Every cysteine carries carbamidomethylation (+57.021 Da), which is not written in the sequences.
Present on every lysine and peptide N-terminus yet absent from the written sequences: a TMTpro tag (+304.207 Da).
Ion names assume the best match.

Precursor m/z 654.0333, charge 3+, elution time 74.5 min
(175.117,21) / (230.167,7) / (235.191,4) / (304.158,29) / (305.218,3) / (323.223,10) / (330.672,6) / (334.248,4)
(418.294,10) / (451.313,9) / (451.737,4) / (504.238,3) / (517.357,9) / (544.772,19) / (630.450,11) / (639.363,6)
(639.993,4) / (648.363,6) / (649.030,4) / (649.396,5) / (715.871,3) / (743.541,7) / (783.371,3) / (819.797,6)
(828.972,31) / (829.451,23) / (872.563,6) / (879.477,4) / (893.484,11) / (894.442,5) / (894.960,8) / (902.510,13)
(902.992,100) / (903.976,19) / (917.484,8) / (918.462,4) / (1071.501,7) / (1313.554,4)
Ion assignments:
- 175.117: y1
- 304.158: y2
- 330.672: y5(2+)
- 418.294: b1
- 451.737: y7(2+)
- 504.238: y4
- 517.357: b2
- 544.772: y9(2+)
- 630.450: b3
- 648.363: parent-17(3+)
- 743.541: b4
- 828.972: b12(2+)
- 872.563: b5
- 893.484: b13(2+)
- 1071.501: y9-17
Shortlist:
1) LVILEGELERAEER [firm]
Chemical formula: C79[13C]7H147N21[15N]2O28; Monoisotopic mass: 1959.0961 Da; Precursor mass error: -9.2 ppm; Explained intensity: 41%; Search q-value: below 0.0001; Neutral mass: 1959.078 Da; Order taken from the database: G6-E7, L8-E9, A11-E12

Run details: Species in the dataset: Homo sapiens and Bos taurus. Cleavage enzyme: trypsin. For these measurements the instrument was Orbitrap Ascend and fragmentation was done by HCD.